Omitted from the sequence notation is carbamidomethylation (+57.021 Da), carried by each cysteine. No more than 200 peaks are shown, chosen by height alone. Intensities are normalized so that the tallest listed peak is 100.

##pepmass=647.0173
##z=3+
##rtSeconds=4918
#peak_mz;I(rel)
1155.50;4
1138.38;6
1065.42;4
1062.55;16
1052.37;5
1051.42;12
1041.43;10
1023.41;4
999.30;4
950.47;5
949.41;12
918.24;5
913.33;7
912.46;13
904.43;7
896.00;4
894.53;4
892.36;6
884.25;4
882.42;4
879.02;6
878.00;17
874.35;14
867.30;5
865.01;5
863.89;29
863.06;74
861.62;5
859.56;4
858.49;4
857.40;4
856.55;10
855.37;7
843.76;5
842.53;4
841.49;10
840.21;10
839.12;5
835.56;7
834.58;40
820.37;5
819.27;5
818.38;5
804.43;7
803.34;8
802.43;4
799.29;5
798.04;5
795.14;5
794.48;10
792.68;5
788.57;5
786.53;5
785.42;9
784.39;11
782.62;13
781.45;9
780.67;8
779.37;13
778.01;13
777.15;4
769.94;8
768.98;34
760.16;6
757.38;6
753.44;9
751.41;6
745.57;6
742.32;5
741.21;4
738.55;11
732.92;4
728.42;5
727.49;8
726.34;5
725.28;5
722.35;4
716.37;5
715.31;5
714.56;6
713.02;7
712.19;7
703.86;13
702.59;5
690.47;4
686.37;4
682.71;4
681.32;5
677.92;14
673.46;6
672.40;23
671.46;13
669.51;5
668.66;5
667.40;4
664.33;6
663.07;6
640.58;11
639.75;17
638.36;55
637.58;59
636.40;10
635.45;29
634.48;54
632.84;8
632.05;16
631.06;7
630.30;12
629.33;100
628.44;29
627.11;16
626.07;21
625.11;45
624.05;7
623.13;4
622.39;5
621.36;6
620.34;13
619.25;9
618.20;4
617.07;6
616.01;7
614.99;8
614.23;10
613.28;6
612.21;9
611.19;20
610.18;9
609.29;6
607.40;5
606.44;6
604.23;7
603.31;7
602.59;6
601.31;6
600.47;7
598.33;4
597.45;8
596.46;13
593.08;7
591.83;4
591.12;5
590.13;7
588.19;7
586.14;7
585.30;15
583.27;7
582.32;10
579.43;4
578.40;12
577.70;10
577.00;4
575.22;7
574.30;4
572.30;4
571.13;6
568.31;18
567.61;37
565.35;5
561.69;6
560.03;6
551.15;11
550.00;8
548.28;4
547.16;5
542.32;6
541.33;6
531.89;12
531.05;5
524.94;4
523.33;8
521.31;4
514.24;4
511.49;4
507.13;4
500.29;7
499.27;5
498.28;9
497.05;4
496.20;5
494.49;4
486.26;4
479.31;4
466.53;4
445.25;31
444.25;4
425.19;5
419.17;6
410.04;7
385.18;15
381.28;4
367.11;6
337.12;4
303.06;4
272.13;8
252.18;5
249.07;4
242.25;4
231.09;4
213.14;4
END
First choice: IIQEQDAGLDALSSIISR[Label:13C(6)15N(4)] [fairly confident, 90%]
Error: +0.2 ppm; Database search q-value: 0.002; Protein match: Syntaxin-8 (STX8, Q9UNK0); Protein positions: 147-164; Observed mass: 1938.030 Da
Peak assignments:
272.13 → y2
385.18 → y3
498.28 → y4
568.31 → y5-NH3
577.70 → b11++
585.30 → y5
586.14 → y5 isotope
634.48 → b12++
672.40 → y6
673.46 → y6 isotope
677.92 → b13++
727.49 → b6
768.98 → b15-H2O++
778.01 → b15++
834.58 → b16++
855.37 → b8
856.55 → y8
857.40 → y8 isotope
878.00 → b17++

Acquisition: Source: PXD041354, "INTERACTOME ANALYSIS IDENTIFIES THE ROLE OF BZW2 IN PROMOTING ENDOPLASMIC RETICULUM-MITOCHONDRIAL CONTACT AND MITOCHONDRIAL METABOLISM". Biological source: Homo sapiens. Anti-FLAG M2 pull-down from SILAC-labelled HEK293 lysates (heavy Lys8/Arg10), on-bead SDS elution, methanol/chloroform precipitation, trypsin digest, C18 desalting; nanoLC C18 reversed phase, Orbitrap Fusion positive mode, data-dependent CID ion-trap MS/MS. Proteolytic enzyme: trypsin. The fragmentation method was CID, and the measurements were made on Orbitrap Fusion. The fragment scans are low resolution (about ±0.5 m/z).